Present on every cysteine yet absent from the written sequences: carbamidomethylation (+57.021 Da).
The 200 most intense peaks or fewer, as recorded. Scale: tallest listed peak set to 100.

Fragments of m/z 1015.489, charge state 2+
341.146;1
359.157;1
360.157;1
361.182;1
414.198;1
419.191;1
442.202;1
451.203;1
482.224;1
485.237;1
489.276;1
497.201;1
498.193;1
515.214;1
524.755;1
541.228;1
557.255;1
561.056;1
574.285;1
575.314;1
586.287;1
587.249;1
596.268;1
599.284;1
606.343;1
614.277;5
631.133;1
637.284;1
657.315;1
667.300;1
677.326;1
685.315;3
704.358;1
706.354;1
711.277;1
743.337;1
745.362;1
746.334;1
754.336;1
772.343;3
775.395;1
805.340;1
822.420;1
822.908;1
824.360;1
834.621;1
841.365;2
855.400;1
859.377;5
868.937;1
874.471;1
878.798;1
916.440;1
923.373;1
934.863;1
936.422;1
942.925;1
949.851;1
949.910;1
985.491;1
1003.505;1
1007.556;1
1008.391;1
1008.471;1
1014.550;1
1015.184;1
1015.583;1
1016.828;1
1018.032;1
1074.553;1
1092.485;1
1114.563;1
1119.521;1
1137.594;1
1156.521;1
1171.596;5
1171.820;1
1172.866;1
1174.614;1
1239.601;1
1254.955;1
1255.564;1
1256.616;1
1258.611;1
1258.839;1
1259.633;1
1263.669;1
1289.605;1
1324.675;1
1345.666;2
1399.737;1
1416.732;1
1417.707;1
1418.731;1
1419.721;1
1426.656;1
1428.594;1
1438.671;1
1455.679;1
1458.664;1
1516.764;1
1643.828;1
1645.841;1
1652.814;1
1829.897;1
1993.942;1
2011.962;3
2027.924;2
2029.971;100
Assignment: EAGEQVASSPAEVAEK[hydroxyisobutyryl]ADR
ID confidence: 35%
Not ruled out: something else, probability 65%
Peaks accounted for:
- 361.182: y3
- 497.201: b5-18
- 515.214: b5
- 575.314: y4
- 586.287: a6
- 596.268: b6-18
- 614.277: b6
- 657.315: a7
- 667.300: b7-18
- 685.315: b7
- 704.358: y5
- 754.336: b8-18
- 772.343: b8
- 775.395: y6
- 822.420: y15^2
- 841.365: b9-18
- 859.377: b9
- 874.471: y7
- 985.491: y8-18
- 1003.505: y8
- 1074.553: y9
- 1156.521: b12
- 1171.596: y10
- 1345.666: y12
- 1643.828: y15
- 1829.897: y17
- 2029.971: p

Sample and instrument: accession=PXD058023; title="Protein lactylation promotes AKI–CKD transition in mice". Organism of origin: Mus musculus. Enzymatic digestion was performed using trypsin. The mass spectrometer was timsTOF Pro. These are deconvoluted peaks, so an ion of higher charge, the precursor included, can appear at its 1+ m/z.